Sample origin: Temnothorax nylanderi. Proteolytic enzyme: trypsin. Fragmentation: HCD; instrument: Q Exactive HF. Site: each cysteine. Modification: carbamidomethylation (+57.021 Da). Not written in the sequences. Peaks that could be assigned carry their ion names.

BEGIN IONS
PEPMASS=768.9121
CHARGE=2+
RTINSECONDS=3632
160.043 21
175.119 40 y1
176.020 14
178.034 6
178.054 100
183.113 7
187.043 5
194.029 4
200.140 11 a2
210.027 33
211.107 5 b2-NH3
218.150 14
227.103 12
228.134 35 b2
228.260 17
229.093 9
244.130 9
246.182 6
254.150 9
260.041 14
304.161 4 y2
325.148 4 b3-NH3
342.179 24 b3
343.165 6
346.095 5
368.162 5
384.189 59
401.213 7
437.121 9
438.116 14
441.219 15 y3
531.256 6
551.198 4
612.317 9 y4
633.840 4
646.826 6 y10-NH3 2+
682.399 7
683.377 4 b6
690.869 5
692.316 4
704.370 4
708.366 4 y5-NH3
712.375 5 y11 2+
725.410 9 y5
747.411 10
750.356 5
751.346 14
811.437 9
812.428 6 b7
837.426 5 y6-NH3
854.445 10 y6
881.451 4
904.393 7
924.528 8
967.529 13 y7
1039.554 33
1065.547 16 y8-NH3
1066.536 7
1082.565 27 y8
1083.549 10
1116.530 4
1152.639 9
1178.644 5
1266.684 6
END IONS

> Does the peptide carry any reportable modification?
Yes, the peptide is modified: carbamylation on K9.

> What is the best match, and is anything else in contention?
LNNIDLELK[Carbamyl]HER [probable, 90%]

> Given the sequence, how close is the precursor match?
The theoretical m/z is 768.9101, which gives an error of +2.6 ppm.

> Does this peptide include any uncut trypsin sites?
No, none.